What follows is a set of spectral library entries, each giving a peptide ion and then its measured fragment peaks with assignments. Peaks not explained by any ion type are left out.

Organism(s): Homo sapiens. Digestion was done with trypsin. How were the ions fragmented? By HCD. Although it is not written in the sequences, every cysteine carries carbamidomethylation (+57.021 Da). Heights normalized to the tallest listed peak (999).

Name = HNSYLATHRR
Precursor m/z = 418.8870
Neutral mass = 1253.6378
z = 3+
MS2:
pico m/z 110.072, int. 999 = imm(H)
pico m/z 559.297, int. 856 = y9²⁺
pico m/z 502.275, int. 328 = y8²⁺
pico m/z 413.211, int. 173 = parent-NH3³⁺
pico m/z 175.119, int. 153 = y1
pico m/z 550.783, int. 139 = y9-NH3²⁺
pico m/z 252.109, int. 115 = b2
pico m/z 412.883, int. 78 = parent-H2O³⁺
pico m/z 623.338, int. 65 = y5-NH3
pico m/z 550.294, int. 61 = y9-H2O²⁺
pico m/z 235.083, int. 47 = b2-NH3
pico m/z 552.301, int. 40 = y4-NH3
pico m/z 136.076, int. 37 = imm(Y)
pico m/z 502.205, int. 37 = b4
pico m/z 458.760, int. 35 = y7²⁺
pico m/z 540.771, int. 30 = b9²⁺
pico m/z 112.087, int. 29 = imm(R-NH3)
pico m/z 615.289, int. 28 = b5
pico m/z 736.422, int. 25 = y6-NH3
pico m/z 493.270, int. 23 = y8-H2O²⁺
pico m/z 365.146, int. 22 = internal NSY
pico m/z 451.252, int. 21 = y3-NH3
pico m/z 493.763, int. 19 = y8-NH3²⁺
pico m/z 468.279, int. 18 = y3
pico m/z 686.328, int. 18 = b6
pico m/z 224.114, int. 17 = a2
pico m/z 640.364, int. 16 = y5
pico m/z 569.327, int. 15 = y4
pico m/z 157.108, int. 15 = y1-H2O
pico m/z 234.643, int. 15 = y3²⁺
pico m/z 339.141, int. 14 = b3
pico m/z 377.227, int. 14 = y6²⁺
pico m/z 285.167, int. 13 = y4²⁺
pico m/z 202.082, int. 12 = internal NS
pico m/z 320.685, int. 12 = y5²⁺
pico m/z 368.714, int. 11 = y6-NH3²⁺
pico m/z 174.087, int. 11 = internal NS-CO
pico m/z 484.194, int. 11 = b4-H2O
//
Estimated probability: 99%

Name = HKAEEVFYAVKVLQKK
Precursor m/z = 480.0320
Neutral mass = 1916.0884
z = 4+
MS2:
pico m/z 129.103, int. 999 = y1-H2O
pico m/z 120.082, int. 739 = imm(F)
pico m/z 612.384, int. 718 = y10²⁺
pico m/z 538.849, int. 680 = y9²⁺
pico m/z 136.077, int. 462 = imm(Y)
pico m/z 615.424, int. 421 = y5
pico m/z 147.114, int. 345 = y1
pico m/z 457.318, int. 310 = y8²⁺
pico m/z 283.146, int. 291 = internal FY-CO
pico m/z 595.290, int. 276 = b5
pico m/z 743.520, int. 274 = y6
pico m/z 347.684, int. 232 = b6²⁺
pico m/z 516.355, int. 227 = y4
pico m/z 475.782, int. 213 = parent-NH3⁴⁺
pico m/z 694.358, int. 187 = b6
pico m/z 110.073, int. 180 = imm(H)
pico m/z 382.181, int. 159 = internal FYA
pico m/z 130.088, int. 158 = y1-NH3
pico m/z 476.031, int. 146 = parent-NH3⁴⁺ 13C
pico m/z 475.530, int. 142 = parent-H2O⁴⁺
pico m/z 913.621, int. 140 = y8
pico m/z 311.141, int. 137 = internal FY
pico m/z 298.147, int. 129 = b5²⁺
pico m/z 841.424, int. 122 = b7
pico m/z 661.920, int. 115 = y11²⁺
pico m/z 842.587, int. 74 = y7
pico m/z 372.265, int. 72 = y6²⁺
pico m/z 448.235, int. 71 = b4-H2O
pico m/z 275.209, int. 70 = y2
pico m/z 538.771, int. 67 = b9²⁺ 13C
pico m/z 235.109, int. 66 = internal YA
pico m/z 538.272, int. 61 = b9²⁺
//
Estimated probability: 99%

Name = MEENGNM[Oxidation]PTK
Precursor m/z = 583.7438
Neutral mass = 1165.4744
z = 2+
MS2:
pico m/z 233.096, int. 999 = a2
pico m/z 261.091, int. 940 = b2
pico m/z 906.400, int. 879 = y8
pico m/z 345.214, int. 604 = y3
pico m/z 842.403, int. 506 = y8-CH4SO
pico m/z 777.356, int. 456 = y7
pico m/z 1035.445, int. 325 = y9
pico m/z 663.313, int. 316 = y6
pico m/z 713.361, int. 240 = y7-CH4SO
pico m/z 888.389, int. 212 = y8-H2O
pico m/z 599.314, int. 167 = y6-CH4SO
pico m/z 390.135, int. 162 = b3
pico m/z 147.113, int. 161 = y1
pico m/z 971.438, int. 156 = y9-CH4SO
pico m/z 889.382, int. 150 = y8-NH3
pico m/z 492.255, int. 102 = y4
pico m/z 1018.419, int. 97 = y9-NH3
pico m/z 1017.432, int. 87 = y9-H2O
pico m/z 575.238, int. 73 = parent-NH3²⁺
pico m/z 606.291, int. 72 = y5
pico m/z 259.093, int. 72 = internal EE
pico m/z 551.743, int. 69 = parent-CH4SO²⁺
pico m/z 760.331, int. 67 = y7-NH3
pico m/z 130.086, int. 64 = y1-NH3
pico m/z 241.082, int. 62 = internal EE-H2O
pico m/z 327.203, int. 61 = y3-H2O
pico m/z 248.160, int. 59 = y2
pico m/z 428.250, int. 54 = y4-CH4SO
pico m/z 129.103, int. 27 = y1-H2O
//
Estimated probability: 99%

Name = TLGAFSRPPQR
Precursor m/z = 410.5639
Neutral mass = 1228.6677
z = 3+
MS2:
pico m/z 508.276, int. 999 = y9²⁺
pico m/z 187.144, int. 474 = a2
pico m/z 564.818, int. 91 = y10²⁺
pico m/z 497.283, int. 62 = y4
pico m/z 215.139, int. 60 = b2
pico m/z 120.081, int. 54 = imm(F)
pico m/z 175.119, int. 54 = y1
pico m/z 101.071, int. 54 = imm(Q)
pico m/z 479.765, int. 49 = y8²⁺
pico m/z 444.246, int. 49 = y7²⁺
pico m/z 723.390, int. 31 = y6-NH3
pico m/z 499.270, int. 17 = y9-H2O²⁺
pico m/z 435.732, int. 13 = y7-NH3²⁺
pico m/z 370.711, int. 13 = y6²⁺
pico m/z 636.360, int. 13 = y5-NH3
pico m/z 272.160, int. 12 = b3
pico m/z 129.066, int. 12 = internal GA
pico m/z 870.459, int. 12 = y7-NH3
//
Estimated probability: 99%